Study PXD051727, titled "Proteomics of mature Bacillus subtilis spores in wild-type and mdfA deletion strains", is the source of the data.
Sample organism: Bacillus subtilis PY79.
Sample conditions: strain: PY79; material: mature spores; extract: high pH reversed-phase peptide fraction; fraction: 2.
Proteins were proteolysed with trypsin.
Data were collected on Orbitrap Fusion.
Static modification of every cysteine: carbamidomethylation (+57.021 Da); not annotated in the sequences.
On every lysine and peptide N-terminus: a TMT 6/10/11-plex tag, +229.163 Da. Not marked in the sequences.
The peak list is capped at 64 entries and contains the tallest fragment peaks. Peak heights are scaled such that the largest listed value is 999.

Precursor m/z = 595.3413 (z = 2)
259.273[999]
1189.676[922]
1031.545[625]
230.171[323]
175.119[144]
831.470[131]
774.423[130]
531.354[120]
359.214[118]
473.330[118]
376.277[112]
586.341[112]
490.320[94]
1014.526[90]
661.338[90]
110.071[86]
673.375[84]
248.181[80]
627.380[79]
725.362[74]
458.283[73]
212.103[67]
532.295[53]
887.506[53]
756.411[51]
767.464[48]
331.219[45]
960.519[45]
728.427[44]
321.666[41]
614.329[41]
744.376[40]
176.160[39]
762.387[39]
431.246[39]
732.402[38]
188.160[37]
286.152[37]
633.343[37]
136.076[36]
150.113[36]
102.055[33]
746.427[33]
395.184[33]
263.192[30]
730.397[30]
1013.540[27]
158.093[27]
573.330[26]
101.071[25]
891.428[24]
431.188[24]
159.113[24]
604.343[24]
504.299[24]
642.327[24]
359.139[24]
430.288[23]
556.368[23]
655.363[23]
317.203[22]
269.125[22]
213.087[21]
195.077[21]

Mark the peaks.
* 101.071 = immonium Q
* 102.055 = immonium E
* 158.093 = y1-NH3
* 175.119 = y1
* 230.171 = cleaved tag
* 286.152 = y2-NH3
* 331.219 = a1
* 359.214 = b1
* 430.288 = a2
* 458.283 = b2
* 586.341 = b3
* 604.343 = y5
* 655.363 = b4-H2O
* 673.375 = b4
* 732.402 = y6
* 746.427 = a5
* 756.411 = b5-H2O
* 774.423 = b5
* 831.470 = y7
* 887.506 = b6
* 1189.676 = prec

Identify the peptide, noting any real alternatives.
EVQSTLQR - very strong

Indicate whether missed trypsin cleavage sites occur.
No.

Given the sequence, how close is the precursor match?
That is an error of +1.3 ppm, since the calculated m/z is 595.3405.

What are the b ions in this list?
b1, b2, b3, b4, b5 and b6.